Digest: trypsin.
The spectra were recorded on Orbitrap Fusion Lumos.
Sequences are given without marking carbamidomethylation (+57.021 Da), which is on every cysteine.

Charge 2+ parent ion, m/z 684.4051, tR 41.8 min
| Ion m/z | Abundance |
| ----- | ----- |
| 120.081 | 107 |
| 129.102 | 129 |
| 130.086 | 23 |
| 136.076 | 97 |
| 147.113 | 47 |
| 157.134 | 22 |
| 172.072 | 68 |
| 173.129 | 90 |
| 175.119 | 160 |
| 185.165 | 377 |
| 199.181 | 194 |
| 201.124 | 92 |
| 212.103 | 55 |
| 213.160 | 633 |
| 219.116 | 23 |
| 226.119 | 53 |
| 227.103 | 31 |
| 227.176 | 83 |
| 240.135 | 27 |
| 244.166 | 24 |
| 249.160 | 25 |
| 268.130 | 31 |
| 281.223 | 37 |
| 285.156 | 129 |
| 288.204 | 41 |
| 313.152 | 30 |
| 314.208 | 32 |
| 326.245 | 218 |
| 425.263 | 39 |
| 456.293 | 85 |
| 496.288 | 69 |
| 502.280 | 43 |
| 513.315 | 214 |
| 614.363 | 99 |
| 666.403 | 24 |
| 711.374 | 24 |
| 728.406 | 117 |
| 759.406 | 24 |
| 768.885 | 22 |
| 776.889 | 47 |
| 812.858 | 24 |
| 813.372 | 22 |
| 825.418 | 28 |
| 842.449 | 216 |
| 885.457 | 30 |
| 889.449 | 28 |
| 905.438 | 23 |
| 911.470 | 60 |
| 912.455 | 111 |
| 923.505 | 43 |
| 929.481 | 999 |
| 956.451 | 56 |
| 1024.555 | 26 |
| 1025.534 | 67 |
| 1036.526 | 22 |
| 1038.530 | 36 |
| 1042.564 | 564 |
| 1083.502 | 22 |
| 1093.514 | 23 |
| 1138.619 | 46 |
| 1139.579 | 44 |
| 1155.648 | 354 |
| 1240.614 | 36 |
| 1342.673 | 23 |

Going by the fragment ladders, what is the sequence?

The precursor at m/z 684.4051 with charge 2+ has a neutral mass of 1366.796 Da.

With water plus a proton (19.018) as the starting point, the y ladder from the C-terminus reads:
y1 175.119: +156.101 = R
y2 288.204: +113.085 = L/I
y4 513.315: +225.111 = tentatively P + Q, order unknown
y5 614.363: +101.048 = T
y6 728.406: +114.043 = N
y7 842.449: +114.043 = N
y8 929.481: +87.032 = S
y9 1042.564: +113.083 = L/I
y10 1155.648: +113.084 = L/I
Subtract the last y ion from the whole peptide (MH+): 212.15 = tentatively L/I + V, order unknown

We read the b series from the N-terminus, starting from a proton (1.007):
b2 213.160: +212.153 = tentatively L/I + V, order unknown
b3 326.245: +113.085 = L/I

Reading, N- to C-terminus: <gap 212.153>LLSNNT<gap 225.111>LR (unresolved stretches are given as masses). Any L could be I.

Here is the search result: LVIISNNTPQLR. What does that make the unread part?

LV weighs 212.152, for the gap of 212.153.
PQ weighs 225.111, for the gap of 225.111.
Peptide mass: 1366.793 Da (calculated).

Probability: 0.99
Ion assignments: 173.129: int IS-CO, 175.119: y1, 185.165: a2, 199.181: int II-CO, 201.124: int IS, 213.160: b2, 226.119: int PQ, 227.176: int II, 288.204: y2, 313.152: int NTP, 314.208: int IIS, 326.245: b3, 496.288: y4-NH3, 513.315: y4, 614.363: y5, 711.374: y6-NH3, 728.406: y6, 825.418: y7-NH3, 842.449: y7, 911.470: y8-H2O, 912.455: y8-NH3, 929.481: y8, 1024.555: y9-H2O, 1025.534: y9-NH3, 1042.564: y9, 1138.619: y10-NH3, 1155.648: y10